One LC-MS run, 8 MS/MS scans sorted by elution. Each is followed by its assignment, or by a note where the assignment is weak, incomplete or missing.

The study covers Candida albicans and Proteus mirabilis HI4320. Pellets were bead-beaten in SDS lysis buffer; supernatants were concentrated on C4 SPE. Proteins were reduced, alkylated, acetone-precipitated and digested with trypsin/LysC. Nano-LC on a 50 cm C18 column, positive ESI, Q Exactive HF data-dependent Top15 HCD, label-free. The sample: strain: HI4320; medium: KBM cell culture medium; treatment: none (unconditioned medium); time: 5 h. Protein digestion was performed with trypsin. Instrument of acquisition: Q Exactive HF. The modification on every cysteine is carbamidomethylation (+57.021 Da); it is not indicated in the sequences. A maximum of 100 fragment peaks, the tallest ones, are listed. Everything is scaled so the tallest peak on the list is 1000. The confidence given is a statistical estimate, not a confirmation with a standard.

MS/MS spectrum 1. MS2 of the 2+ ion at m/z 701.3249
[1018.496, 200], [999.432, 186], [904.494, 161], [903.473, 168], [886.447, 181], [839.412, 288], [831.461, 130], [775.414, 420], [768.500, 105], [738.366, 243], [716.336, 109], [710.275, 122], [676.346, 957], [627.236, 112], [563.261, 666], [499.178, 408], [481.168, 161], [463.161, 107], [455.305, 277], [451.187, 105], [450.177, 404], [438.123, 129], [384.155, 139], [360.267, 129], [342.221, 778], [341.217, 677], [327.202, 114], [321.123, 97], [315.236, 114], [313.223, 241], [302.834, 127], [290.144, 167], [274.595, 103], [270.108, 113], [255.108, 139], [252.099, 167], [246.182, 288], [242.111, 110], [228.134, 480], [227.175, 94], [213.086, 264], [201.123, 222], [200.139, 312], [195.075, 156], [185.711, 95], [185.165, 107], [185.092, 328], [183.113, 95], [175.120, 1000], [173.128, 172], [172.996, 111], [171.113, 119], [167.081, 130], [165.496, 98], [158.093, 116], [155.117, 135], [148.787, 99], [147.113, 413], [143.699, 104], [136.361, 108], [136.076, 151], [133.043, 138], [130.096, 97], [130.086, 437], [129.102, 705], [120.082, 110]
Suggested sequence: [Delta:H(2)C(2)]-EGGNDQVILCDR (very likely, 85%); or other (long shot, 15%)
Calculated mass: 1400.6354 Da
Observed mass: 1400.635 Da
Residues the ladder does not order: E1-G2
Labelled peaks:
y1 175.120
y5 676.346
internal QVI 341.217
y4 563.261
internal QV 228.134
y6 775.414
b5 499.178
y3 450.177
a2 185.092
internal QV-CO 200.139
b2 213.086
y8 1018.496
y7-NH3 886.447
y7 903.473
b3-H2O 252.099
y2 290.144
b5-H2O 481.168
b2-H2O 195.075
b4 384.155
Imm-C(cam) 133.043
y1-NH3 158.093
b3 270.108
b6 627.236
a3 242.111
internal IL 227.175

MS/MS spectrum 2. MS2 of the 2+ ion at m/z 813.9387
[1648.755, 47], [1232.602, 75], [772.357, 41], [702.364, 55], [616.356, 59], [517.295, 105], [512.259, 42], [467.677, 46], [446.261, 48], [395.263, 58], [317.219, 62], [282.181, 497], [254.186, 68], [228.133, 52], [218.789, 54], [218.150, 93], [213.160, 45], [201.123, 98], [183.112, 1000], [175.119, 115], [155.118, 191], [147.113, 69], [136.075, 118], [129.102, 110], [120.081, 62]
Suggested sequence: [Delta:H(2)C(2)]-VGVISGSEQQVAEVAK (very likely, 90%)
Calculated mass: 1625.8625 Da
Observed mass: 1625.863 Da
Residues the ladder does not order: V1-G2, S5-Q10
Labelled peaks:
b2 183.112
b3 282.181
a2 155.118
y1-H2O 129.102
y5 517.295
y2-NH3 201.123
y2 218.150
y12 1232.602
y1 147.113
a3 254.186
y3 317.219
y6 616.356
b4 395.263
internal QV 228.133
y4 446.261
internal VI 213.160

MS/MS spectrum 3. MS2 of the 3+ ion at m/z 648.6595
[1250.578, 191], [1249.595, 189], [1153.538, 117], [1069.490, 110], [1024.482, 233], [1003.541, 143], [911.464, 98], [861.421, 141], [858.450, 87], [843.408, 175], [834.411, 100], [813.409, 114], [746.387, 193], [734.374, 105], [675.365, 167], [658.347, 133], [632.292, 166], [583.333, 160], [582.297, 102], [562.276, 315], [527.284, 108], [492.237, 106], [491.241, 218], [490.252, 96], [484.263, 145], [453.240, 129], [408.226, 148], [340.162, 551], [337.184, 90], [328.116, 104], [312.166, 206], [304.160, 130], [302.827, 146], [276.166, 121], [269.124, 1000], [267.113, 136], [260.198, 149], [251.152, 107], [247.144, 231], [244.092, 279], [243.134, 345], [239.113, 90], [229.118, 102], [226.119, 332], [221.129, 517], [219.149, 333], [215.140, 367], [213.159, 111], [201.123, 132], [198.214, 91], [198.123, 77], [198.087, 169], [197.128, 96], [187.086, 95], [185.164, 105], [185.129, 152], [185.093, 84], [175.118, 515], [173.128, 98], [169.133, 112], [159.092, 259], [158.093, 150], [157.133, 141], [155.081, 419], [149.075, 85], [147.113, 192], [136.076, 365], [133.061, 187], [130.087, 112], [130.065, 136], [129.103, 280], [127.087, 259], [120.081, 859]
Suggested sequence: [Delta:H(2)C(2)]-AGNAIELPQYDYVAHTR (very likely, 90%)
Calculated mass: 1942.9537 Da
Observed mass: 1942.957 Da
Residues the ladder does not order: A1-G2, E6-L7, P8-Q9, A14-H15
Labelled peaks:
b3 269.124
b4 340.162
y1 175.118
b2 155.081
Imm-Y 136.076
a2 127.087
y8 1024.482
a4 312.166
y6 746.387
y10 1249.595
y7-H2O 843.408
y5 583.333
y1-NH3 158.093
y4 484.263
y7 861.421
b5 453.240
y2 276.166

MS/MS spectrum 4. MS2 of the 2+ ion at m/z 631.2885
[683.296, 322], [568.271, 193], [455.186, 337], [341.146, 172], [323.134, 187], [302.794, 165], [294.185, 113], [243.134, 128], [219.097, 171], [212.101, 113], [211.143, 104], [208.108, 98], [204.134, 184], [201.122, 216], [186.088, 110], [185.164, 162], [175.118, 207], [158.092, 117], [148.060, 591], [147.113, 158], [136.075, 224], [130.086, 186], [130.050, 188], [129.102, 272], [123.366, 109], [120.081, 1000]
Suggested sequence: [Delta:H(2)C(2)]-EGQNLDFVGGAE (very likely, 90%)
Calculated mass: 1260.5622 Da
Observed mass: 1260.562 Da
Residues the ladder does not order: E1-Q3, F7-G10
Labelled peaks:
Imm-F 120.081
y1 148.060
b4 455.186
b6 683.296
b5 568.271
y1-H2O 130.050
b3-H2O 323.134
b3 341.146
y2 219.097
internal GQ-CO 158.092
internal GQ 186.088

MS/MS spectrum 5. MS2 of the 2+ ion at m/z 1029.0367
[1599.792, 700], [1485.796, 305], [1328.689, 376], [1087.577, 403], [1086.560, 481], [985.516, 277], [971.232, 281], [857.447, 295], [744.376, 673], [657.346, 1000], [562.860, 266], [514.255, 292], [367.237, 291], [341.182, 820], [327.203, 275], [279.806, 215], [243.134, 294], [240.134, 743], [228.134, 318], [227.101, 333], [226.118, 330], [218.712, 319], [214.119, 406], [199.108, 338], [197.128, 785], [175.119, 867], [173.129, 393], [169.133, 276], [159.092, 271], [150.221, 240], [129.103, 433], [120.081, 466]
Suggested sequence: GSLTVN[Deamidated]GVELTQLSPQAWR (very likely, 90%)
Calculated mass: 2056.0589 Da
Observed mass: 2056.059 Da
Residues the ladder does not order: G1-V5, N6-V8, E9-L10, P15-W18
Labelled peaks:
y5 657.346
y1 175.119
b4-H2O 341.182
b3-H2O 240.134
y14 1599.792
y6 744.376
y9 1086.560
y11 1328.689
internal PQ 226.118
y7 857.447
internal EL 243.134
y8 985.516
Imm-W 159.092

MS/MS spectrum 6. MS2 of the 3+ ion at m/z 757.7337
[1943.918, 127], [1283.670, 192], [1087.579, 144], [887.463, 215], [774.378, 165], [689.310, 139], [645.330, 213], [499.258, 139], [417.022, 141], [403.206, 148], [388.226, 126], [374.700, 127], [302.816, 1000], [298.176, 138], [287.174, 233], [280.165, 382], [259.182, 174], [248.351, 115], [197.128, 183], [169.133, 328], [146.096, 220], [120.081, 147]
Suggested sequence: [Delta:H(2)C(2)]-IFTEDGVSIPVTVIEIENNR (toss-up, 40%); or other (toss-up, 60%)
Observed mass: 2270.179 Da
Labelled peaks:
internal SIP-H2O 280.165
b2 287.174
y7 887.463
y5 645.330
a2 259.182
y6 774.378
y3 403.206
Imm-F 120.081
y9 1087.579
b4-H2O 499.258
b6 689.310
internal SIP 298.176
b3 388.226

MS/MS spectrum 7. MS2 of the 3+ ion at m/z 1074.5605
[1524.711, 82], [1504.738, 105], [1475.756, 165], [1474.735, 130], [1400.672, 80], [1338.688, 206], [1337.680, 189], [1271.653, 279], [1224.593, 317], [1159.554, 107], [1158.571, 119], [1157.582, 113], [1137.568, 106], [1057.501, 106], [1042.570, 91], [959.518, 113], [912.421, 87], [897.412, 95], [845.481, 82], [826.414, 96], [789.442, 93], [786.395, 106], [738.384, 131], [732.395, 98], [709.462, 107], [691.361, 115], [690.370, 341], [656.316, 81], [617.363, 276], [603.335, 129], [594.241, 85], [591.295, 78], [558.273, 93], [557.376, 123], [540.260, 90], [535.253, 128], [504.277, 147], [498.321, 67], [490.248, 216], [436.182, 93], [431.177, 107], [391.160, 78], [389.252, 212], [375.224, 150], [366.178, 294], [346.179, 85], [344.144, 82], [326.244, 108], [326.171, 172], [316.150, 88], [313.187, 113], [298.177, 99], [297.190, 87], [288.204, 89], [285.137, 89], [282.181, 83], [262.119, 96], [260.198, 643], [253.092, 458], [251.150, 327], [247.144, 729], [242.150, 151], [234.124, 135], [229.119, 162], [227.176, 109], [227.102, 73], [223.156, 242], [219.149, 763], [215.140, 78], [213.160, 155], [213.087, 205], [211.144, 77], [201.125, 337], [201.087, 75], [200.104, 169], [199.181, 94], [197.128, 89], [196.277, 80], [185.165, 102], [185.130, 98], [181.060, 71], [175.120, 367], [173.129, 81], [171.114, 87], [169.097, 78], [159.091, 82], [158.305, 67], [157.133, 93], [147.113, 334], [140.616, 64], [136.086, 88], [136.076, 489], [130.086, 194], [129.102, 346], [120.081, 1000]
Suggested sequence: FVLSNGHASMLIYSLLHLSGYQVSLDDLK with an M+1 precursor (toss-up, 55%); or FVLSN[Deamidated]GHASMLIYSLLHLSGYQVSLDDLK (toss-up, 40%)
Observed mass: 3220.660 Da (M+1 peak)
Labelled peaks for the leading candidate:
Imm-F 120.081
a2 219.149
b2 247.144
y2 260.198
Imm-Y 136.076
y1-H2O 129.102
y6 690.370
y1 147.113
y11 1224.593
y4 490.248
y12 isotope 1338.688
y1-NH3 130.086
y12 1337.680
y3 375.224
y13 1474.735
y5 603.335
b11 1157.582
internal SLDD 431.177
y10 1137.568
b8 826.414
internal SGYQ 436.182
y7 789.442
b19++ 1042.570
internal SLD 316.150
internal LDD 344.144

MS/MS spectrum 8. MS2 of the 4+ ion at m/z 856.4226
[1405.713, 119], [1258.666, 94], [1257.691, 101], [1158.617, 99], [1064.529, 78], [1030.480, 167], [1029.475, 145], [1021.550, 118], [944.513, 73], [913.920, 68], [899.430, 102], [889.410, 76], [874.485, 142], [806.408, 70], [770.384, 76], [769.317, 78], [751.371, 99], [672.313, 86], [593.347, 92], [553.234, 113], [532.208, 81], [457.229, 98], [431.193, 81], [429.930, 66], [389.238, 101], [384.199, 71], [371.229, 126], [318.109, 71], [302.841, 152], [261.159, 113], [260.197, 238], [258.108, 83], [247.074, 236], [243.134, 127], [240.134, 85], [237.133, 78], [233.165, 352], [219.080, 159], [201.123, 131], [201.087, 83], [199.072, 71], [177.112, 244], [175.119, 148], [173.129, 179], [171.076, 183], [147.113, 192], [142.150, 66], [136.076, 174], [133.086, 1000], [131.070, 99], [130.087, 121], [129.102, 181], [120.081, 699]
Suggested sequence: IFETNHAFSIESDN[Deamidated]GIELFVHFGIDTVELK (very likely, 85%); or other (long shot, 15%)
Calculated mass: 3421.6718 Da
Observed mass: 3421.661 Da
Residues the ladder does not order: I1-F2, E3-F19, G23-V27
Labelled peaks:
Imm-F 120.081
a2 233.165
y2 260.197
y1 147.113
y1-H2O 129.102
b9-NH3 1030.480
b9-H2O 1029.475
y8 874.485
y3-H2O 371.229
y1-NH3 130.087
y9 1021.550
b2 261.159
y3 389.238
y11 1257.691
y10 1158.617